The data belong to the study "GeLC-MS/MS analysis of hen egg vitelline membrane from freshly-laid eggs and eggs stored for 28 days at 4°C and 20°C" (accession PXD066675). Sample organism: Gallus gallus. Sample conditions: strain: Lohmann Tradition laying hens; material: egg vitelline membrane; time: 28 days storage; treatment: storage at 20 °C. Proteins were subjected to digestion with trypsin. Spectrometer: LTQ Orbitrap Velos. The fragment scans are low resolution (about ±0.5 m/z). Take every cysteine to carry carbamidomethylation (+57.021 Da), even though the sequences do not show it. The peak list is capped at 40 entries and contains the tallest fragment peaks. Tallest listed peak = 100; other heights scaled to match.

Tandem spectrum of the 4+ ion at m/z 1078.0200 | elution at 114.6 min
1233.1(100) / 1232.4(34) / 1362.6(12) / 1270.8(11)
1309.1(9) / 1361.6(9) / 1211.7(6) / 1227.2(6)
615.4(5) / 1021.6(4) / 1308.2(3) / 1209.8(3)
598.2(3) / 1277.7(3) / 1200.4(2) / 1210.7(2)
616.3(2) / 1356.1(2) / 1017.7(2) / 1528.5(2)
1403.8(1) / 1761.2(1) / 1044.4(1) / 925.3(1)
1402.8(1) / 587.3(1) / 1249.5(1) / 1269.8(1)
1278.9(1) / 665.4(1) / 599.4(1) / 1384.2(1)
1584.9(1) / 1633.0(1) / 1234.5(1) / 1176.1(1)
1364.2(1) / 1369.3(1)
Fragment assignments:
| m/z | ion |
|---|---|
| 1277.7 | y11 |
| 1232.4 | y34^3+ |
| 1308.2 | y36^3+ +NI |
| 1361.6 | y37^3+ +C |
| 615.4 | b5 |
| 598.2 | b5-NH3 |
| 616.3 | b5 iso1 |
Hits:
  NLCNIPCSALLSSDITASVNCAKKIVSDGNGM[Oxidation]NAWVAWR | 60%
Observed mass: 4308.051 Da